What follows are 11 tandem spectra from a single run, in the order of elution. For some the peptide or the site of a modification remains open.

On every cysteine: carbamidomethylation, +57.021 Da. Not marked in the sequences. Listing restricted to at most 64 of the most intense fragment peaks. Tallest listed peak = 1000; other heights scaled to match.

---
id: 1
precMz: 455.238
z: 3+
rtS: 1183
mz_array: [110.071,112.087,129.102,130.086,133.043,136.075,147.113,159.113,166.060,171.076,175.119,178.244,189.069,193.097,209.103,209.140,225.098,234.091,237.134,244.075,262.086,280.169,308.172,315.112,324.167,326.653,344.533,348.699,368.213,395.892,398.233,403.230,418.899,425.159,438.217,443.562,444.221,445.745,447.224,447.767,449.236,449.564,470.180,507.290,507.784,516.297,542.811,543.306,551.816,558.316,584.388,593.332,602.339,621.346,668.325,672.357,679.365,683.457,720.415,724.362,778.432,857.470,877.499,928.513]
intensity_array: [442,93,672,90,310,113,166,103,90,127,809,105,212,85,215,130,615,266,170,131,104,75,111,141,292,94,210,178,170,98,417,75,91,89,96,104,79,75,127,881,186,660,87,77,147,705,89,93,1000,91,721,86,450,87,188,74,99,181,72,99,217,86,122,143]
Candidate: CTAHVVHRLDR
Certainty: near certain, 99%
Assigned peaks:
imm H: 110.071
imm R-NH3: 112.087
a1: 133.043
y1: 175.119
int(AH): 209.103
int(HV-CO): 209.140
a2: 234.091
int(HV): 237.134
b2-H2O: 244.075
b2: 262.086
y4²⁺: 280.169
int(AHV): 308.172
b3-H2O: 315.112
y8³⁺: 344.533
y5²⁺: 348.699
y9³⁺: 368.213
y6²⁺: 398.233
y3: 403.230
y7²⁺: 447.767
prec-H2O³⁺: 449.236
prec-NH3³⁺: 449.564
b4: 470.180
y8-H2O²⁺: 507.290
y8-NH3²⁺: 507.784
y8²⁺: 516.297
y9-H2O²⁺: 542.811
y9-NH3²⁺: 543.306
y9²⁺: 551.816
y10-H2O²⁺: 593.332
y10²⁺: 602.339
b6: 668.325
y5-NH3: 679.365
y6-NH3: 778.432
y7-NH3: 877.499

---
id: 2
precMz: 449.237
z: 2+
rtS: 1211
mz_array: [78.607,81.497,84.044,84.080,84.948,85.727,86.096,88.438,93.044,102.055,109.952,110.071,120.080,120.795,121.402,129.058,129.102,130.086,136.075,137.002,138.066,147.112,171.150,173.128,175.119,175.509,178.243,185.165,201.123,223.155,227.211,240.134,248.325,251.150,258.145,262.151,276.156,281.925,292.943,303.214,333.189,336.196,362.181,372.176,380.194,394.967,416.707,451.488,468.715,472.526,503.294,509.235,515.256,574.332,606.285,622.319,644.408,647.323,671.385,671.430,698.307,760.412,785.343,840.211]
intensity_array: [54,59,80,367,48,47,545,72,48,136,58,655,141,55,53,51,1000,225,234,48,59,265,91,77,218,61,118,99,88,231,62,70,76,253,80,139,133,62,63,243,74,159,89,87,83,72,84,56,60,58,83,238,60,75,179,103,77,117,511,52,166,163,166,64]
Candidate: HIEEIEK
Certainty: near certain, 99%
Source protein: Lipoyl synthase (lipA, A0A2M8TQ23)
Assigned peaks:
imm E-H2O: 84.044
imm K-NH3: 84.080
imm L/I: 86.096
imm E: 102.055
imm H: 110.071
y1-H2O: 129.102
y1-NH3: 130.086
y1: 147.112
a2: 223.155
b2: 251.150
y2-H2O: 258.145
y2: 276.156
b3-H2O: 362.181
int(IEE): 372.176
b3: 380.194
b4: 509.235
b5: 622.319
y5: 647.323
y6: 760.412

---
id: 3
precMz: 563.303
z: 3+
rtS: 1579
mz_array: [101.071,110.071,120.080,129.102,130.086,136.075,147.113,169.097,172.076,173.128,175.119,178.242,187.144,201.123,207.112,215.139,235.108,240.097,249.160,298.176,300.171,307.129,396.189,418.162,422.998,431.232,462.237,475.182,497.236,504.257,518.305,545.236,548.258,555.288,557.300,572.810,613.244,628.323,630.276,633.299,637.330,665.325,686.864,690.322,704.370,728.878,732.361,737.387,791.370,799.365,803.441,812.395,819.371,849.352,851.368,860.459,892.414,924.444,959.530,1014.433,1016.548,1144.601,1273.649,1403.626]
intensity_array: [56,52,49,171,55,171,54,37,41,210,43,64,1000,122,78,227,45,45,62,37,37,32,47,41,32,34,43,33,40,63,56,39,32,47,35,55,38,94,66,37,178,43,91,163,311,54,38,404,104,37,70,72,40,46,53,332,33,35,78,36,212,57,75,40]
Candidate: TITVEQGVGVGETNRK
Certainty: near certain, 99%
Assigned peaks:
imm Q: 101.071
y1-H2O: 129.102
y1-NH3: 130.086
y1: 147.113
int(TV-CO): 173.128
a2: 187.144
int(TV): 201.123
b2: 215.139
b3-H2O: 298.176
y4: 518.305
prec-H2O³⁺: 557.300
y11²⁺: 572.810
y12-H2O²⁺: 628.323
y12²⁺: 637.330
y13²⁺: 686.864
y6: 704.370
y14-NH3²⁺: 728.878
y14²⁺: 737.387
y7: 803.441
y8: 860.459
y9: 959.530
y10: 1016.548
y11: 1144.601
y12: 1273.649

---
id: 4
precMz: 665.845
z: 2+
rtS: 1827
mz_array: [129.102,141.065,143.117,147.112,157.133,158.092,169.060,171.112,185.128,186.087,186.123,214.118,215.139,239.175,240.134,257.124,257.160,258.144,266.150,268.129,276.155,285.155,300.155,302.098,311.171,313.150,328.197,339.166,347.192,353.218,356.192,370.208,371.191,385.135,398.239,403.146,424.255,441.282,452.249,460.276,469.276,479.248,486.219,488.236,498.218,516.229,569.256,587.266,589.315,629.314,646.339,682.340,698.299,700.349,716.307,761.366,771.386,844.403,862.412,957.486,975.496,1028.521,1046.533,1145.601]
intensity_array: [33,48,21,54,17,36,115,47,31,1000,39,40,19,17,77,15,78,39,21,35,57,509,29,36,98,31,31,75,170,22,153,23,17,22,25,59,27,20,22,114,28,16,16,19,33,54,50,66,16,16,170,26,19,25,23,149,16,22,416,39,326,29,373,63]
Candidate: ANVALTDGEIAEK
Certainty: near certain, 99%
Source protein: S-adenosylmethionine synthase (metK, A0A1P8JIW5)
Assigned peaks:
y1-H2O: 129.102
int(VA-CO): 143.117
y1: 147.112
int(AL-CO): 157.133
a2: 158.092
b2-NH3: 169.060
int(VA): 171.112
int(AL): 185.128
b2: 186.087
int(NV-CO): 186.123
int(NV): 214.118
int(LT): 215.139
a3: 257.160
y2-H2O: 258.144
b3-NH3: 268.129
y2: 276.155
b3: 285.155
int(GEI): 300.155
int(DGE): 302.098
a4: 328.197
b4-NH3: 339.166
y3: 347.192
b4: 356.192
int(GEIA): 371.191
int(NVAL): 398.239
int(TDGE): 403.146
a5: 441.282
b5-NH3: 452.249
y4: 460.276
b5: 469.276
y9-H2O²⁺: 479.248
y5: 589.315
y6-NH3: 629.314
y6: 646.339
y7: 761.366
y8-H2O: 844.403
y8: 862.412
y9-H2O: 957.486
y9: 975.496
y10-H2O: 1028.521
y10: 1046.533
y11: 1145.601

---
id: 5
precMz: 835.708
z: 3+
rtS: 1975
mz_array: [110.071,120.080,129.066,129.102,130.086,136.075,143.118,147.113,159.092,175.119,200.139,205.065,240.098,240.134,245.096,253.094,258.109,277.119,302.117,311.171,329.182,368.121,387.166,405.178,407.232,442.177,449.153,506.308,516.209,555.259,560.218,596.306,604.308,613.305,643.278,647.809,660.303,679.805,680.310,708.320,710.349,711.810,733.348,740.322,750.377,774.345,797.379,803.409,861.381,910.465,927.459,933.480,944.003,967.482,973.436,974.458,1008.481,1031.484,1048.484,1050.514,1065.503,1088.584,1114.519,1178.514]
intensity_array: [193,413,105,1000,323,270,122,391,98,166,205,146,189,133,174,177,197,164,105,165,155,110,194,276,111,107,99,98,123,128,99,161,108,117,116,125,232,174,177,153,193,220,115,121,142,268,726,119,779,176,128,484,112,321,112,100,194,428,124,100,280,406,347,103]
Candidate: AKEQFEQFGPMMGLSNMGDM(+15.99)IK
Certainty: toss-up, 60%
Alternatives: AKEQFEQFGPMMGLSNM(+15.99)GDMIK (long shot, 15%); AKEQFEQFGPMM(+15.99)GLSNMGDMIK (long shot, 10%); AKEQFEQFGPM(+15.99)MGLSNMGDMIK (long shot, 5%)
Assigned peaks for the first candidate:
imm F: 120.080
y1-H2O: 129.102
y1-NH3: 130.086
y1: 147.113
b2: 200.139
b3-H2O: 311.171
b3: 329.182
int(EQF-H2O): 387.166
int(EQF): 405.178
y3: 407.232
b5: 604.308
y13-H2O²⁺: 711.810
b6: 733.348
y14-H2O²⁺: 740.322
b8: 1008.481
b9: 1065.503

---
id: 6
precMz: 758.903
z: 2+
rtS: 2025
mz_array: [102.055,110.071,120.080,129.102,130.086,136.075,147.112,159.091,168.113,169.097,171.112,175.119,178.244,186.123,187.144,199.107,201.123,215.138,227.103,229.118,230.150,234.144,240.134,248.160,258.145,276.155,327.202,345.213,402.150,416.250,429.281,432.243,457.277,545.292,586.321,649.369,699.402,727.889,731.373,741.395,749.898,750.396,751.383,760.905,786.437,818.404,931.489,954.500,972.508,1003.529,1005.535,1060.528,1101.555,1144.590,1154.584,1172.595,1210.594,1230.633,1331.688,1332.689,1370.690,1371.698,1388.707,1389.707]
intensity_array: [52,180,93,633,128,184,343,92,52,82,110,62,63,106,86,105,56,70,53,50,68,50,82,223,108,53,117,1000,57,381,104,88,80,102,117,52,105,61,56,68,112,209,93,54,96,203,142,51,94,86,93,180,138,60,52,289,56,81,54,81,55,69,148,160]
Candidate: KGTGIELSWEAPTK
Certainty: toss-up, 50%
Alternatives: KGTGIEISWEAPTK (toss-up, 50%)
Assigned peaks for the first candidate:
imm E: 102.055
y1-H2O: 129.102
y1-NH3: 130.086
y1: 147.112
imm W: 159.091
b2-H2O: 168.113
b2-NH3: 169.097
int(GI): 171.112
b2: 186.123
int(PT): 199.107
int(LS): 201.123
y2-H2O: 230.150
y2: 248.160
y3-H2O: 327.202
y3: 345.213
y4: 416.250
a5: 429.281
b5: 457.277
y5: 545.292
b6: 586.321
b7: 699.402
y6: 731.373
prec-H2O²⁺: 749.898
prec-NH3²⁺: 750.396
b8: 786.437
y7: 818.404
y8: 931.489
b9-H2O: 954.500
b9: 972.508
y9: 1060.528
b10: 1101.555
b11-H2O: 1154.584
b11: 1172.595
y11: 1230.633
y12: 1331.688
y12 isotope: 1332.689
b13: 1370.690
b13 isotope: 1371.698
y13: 1388.707
y13 isotope: 1389.707

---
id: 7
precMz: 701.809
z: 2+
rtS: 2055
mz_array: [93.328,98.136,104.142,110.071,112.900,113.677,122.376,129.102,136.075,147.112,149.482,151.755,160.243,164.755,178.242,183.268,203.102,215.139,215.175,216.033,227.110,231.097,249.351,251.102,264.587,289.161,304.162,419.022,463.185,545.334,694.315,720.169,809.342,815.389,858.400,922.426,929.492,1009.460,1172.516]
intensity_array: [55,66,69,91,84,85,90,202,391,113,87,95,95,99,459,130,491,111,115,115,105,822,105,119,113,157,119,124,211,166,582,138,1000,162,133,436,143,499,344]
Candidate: TEYSLDEFENR
Certainty: near certain, 99%
Assigned peaks:
imm Y: 136.075
a2: 203.102
b2: 231.097
int(YS): 251.102
y2: 289.161
b4-H2O: 463.185
y5: 694.315
y6: 809.342
y7: 922.426
y8: 1009.460
y9: 1172.516

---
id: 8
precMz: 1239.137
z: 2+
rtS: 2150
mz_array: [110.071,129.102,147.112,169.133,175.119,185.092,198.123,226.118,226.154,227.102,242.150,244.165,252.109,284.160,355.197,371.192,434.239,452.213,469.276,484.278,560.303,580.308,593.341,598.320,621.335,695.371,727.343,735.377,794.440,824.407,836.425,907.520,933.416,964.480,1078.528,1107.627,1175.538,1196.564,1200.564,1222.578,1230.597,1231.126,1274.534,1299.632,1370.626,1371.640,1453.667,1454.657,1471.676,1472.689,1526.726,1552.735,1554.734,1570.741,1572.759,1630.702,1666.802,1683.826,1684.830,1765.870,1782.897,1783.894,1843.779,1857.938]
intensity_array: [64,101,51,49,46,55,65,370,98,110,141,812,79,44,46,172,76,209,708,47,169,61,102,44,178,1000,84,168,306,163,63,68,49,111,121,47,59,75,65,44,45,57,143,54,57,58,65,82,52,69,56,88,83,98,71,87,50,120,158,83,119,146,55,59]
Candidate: LQELHNTQNYETVIVPEPQPK
Certainty: near certain, 99%
Assigned peaks:
imm H: 110.071
y1-H2O: 129.102
y1: 147.112
int(PQ-CO): 198.123
int(PQ): 226.118
y2-H2O: 226.154
int(PE): 227.102
b2: 242.150
y2: 244.165
int(HN): 252.109
y3-NH3: 355.197
b3: 371.192
int(PEPQ): 452.213
y4: 469.276
b4: 484.278
y5-H2O: 580.308
a5: 593.341
y5: 598.320
b5: 621.335
y6: 695.371
b12-H2O²⁺: 727.343
b6: 735.377
y7: 794.440
b7: 836.425
y8: 907.520
b8: 964.480
b9: 1078.528
b11: 1370.626
b11 isotope: 1371.640
b12-H2O: 1453.667
b12-NH3: 1454.657
b12: 1471.676
b12 isotope: 1472.689
b13-H2O: 1552.735
b13: 1570.741
b14-NH3: 1666.802
b14: 1683.826
b14 isotope: 1684.830
b15-NH3: 1765.870
b15: 1782.897
b15 isotope: 1783.894

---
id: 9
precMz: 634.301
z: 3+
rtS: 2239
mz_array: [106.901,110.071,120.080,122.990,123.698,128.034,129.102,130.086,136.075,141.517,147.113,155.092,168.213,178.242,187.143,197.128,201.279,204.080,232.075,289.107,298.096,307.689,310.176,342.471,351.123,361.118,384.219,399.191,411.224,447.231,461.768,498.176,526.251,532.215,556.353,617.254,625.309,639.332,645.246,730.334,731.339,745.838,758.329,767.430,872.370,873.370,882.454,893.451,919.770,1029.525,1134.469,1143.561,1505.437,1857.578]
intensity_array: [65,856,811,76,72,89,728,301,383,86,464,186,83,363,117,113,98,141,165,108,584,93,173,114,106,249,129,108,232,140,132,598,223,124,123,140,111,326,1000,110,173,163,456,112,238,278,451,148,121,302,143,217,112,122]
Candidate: HCAEFLNFDKLDTYK
Certainty: near certain, 99%
Assigned peaks:
imm H: 110.071
imm F: 120.080
y1-H2O: 129.102
y1-NH3: 130.086
imm Y: 136.075
y1: 147.113
int(CA-CO): 204.080
int(CA): 232.075
b2: 298.096
y2: 310.176
b3-H2O: 351.123
int(CAE): 361.118
y6²⁺: 384.219
y3: 411.224
b4: 498.176
y4: 526.251
a5: 617.254
y5: 639.332
b5: 645.246
a6: 730.334
b12²⁺: 745.838
b6: 758.329
y6: 767.430
b7: 872.370
y7: 882.454
y8: 1029.525
b9: 1134.469
y9: 1143.561

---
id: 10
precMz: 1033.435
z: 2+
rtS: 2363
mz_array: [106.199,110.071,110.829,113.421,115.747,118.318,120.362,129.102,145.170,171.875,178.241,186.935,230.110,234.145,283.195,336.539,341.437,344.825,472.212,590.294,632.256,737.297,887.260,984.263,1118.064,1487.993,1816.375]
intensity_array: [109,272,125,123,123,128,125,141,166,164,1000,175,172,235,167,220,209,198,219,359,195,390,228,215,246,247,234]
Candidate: (-17.03)-QLVEHSYYYYSGDDESK
Certainty: toss-up, 60%
Assigned peaks:
imm H: 110.071
y1-H2O: 129.102
y2: 234.145
b5: 590.294
y6-H2O: 632.256
y7: 737.297

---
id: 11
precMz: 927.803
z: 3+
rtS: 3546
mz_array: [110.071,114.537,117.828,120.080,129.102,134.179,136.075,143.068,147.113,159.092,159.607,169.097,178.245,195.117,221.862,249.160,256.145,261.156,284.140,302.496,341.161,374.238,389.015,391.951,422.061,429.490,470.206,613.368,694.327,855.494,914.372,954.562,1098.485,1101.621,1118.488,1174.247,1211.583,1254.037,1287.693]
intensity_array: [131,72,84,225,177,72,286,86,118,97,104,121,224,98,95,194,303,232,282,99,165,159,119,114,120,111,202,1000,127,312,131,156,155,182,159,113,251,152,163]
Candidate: EGEKFCYILAPWGEFVEIPAALGGK
Certainty: very likely, 90%
Assigned peaks:
imm F: 120.080
y1-H2O: 129.102
imm Y: 136.075
y1: 147.113
imm W: 159.092
int(AP): 169.097
int(PW-CO): 256.145
y3: 261.156
int(PW): 284.140
int(PWG): 341.161
y4: 374.238
int(PWGE): 470.206
y7: 613.368
y9: 855.494
b7: 914.372
y10: 954.562
y11: 1101.621
b10: 1211.583
y13: 1287.693

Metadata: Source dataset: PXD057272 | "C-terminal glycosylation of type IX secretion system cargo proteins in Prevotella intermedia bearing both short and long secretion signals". The sample derives from Prevotella intermedia ATCC 25611 = DSM 20706. Protease: trypsin. Spectrometer: Orbitrap Fusion Lumos.